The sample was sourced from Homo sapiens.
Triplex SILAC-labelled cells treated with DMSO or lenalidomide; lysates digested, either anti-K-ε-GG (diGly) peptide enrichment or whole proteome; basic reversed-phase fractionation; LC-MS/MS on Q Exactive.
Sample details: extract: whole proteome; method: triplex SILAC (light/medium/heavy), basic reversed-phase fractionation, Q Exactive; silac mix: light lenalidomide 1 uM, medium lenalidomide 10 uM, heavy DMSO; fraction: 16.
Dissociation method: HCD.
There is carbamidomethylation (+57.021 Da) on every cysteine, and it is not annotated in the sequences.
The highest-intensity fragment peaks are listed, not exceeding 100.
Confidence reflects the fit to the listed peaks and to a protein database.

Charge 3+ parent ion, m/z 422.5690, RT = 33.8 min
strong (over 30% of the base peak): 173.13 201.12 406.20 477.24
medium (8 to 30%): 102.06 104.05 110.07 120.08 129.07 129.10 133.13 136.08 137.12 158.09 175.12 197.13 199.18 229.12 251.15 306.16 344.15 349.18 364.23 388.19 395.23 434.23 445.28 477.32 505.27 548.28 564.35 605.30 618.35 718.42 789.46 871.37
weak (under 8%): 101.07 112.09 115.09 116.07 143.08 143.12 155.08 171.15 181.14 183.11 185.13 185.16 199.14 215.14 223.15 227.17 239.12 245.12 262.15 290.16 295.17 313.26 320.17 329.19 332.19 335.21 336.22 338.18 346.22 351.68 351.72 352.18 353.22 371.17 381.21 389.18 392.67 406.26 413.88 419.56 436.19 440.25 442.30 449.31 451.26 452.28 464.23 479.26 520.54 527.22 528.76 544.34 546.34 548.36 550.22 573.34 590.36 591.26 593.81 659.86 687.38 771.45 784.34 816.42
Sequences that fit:
1. LLHLSPGAAGSSR | near certain, 99%
Mods: none | Elemental formula: C54H92N18O17 | Precursor error: -2.9 ppm | Intensity explained: 58% | Bond coverage: 11 of 12 | Source protein: Zinc finger transcription factor Trps1 (TRPS1, Q9UHF7) | Protein positions: 599-611 | Taxon: Homo sapiens | Order taken from the database: none
Annotation:
175.12 y(1)
262.15 y(2)
349.18 y(3)
406.20 y(4)
477.24 y(5)
239.12 y(5)^2+
548.28 y(6)
605.30 y(7)
351.68 y(8)^2+
227.17 b(2)
364.23 b(3)
477.32 b(4)
564.35 b(5)
718.42 b(7)
789.46 b(8)
395.23 b(8)^2+
158.09 y(1)-NH3
245.12 y(2)-NH3
388.19 y(4)-H2O
389.18 y(4)-NH3
346.22 b(3)-H2O
546.34 b(5)-H2O
771.45 b(8)-H2O
199.18 a(2)
101.07 internal GA-CO
115.09 internal AA-CO
129.07 internal GA
143.08 internal AA
155.08 internal PG
173.13 internal LS-CO
183.11 internal LS-H2O
201.12 internal LS
223.15 internal LH-CO
251.15 internal LH
320.17 internal HLS-H2O
338.18 internal HLS
451.26 internal LHLS
110.07 immonium H
112.09 immonium R-NH3